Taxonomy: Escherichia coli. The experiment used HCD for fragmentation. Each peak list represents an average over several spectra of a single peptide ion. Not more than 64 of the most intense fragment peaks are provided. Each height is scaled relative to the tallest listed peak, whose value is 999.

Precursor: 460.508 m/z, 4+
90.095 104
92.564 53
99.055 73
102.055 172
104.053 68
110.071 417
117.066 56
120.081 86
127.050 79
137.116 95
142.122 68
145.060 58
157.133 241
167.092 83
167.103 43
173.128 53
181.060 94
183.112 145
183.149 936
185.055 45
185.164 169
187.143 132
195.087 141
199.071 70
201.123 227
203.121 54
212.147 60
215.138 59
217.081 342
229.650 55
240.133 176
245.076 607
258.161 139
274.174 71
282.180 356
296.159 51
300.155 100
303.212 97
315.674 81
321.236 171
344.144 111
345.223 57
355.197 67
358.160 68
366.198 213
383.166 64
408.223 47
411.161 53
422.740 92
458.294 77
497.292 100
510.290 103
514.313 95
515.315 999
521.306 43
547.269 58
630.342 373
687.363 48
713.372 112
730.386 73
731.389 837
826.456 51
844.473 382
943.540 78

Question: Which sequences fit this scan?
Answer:
- GSLPIALDEVITDGHK(+8)R(+10) [secure]

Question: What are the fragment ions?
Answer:
- 515.32: y4+
- 731.39: y6+
- 245.08: internal DE
- 110.07: imm. H
- 844.47: y7+
- 630.34: y5+
- 282.18: internal PIA
- 217.08: internal TD
- 201.12: internal SL
- 366.20: y6++
- 240.13: b3-H2O+
- 102.06: imm. E
- 321.24: y2+
- 183.11: internal SL-H2O
- 195.09: internal GH
- 258.16: y4++
- 187.14: internal IT-CO
- 713.37: y6-H2O+
- 344.14: internal DEV
- 510.29: internal PIALD
- 300.16: internal ALD
- 422.74: y7++
- 167.09: internal GH-CO
- 315.67: y5++
- 127.05: b2-H2O+
- 943.54: y8+
- 458.29: y3+
- 274.17: internal HK(+8)
- 199.07: internal TD-H2O
- 358.16: internal LDE
- 355.20: b4+
- 215.14: internal IT
- 145.06: b2+
- 117.07: a2+
- 229.65: y3++
- 173.13: internal SL-CO
- 411.16: internal TDGH
- 826.46: y7-H2O+
- 521.31: b6-H2O+

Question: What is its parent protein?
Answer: Bifunctional aldehyde-alcohol dehydrogenase AdhE (adhE, P0A9Q7), residues 465 to 481.

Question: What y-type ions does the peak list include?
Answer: y2, y3, y4, y5, y6, y7 and y8.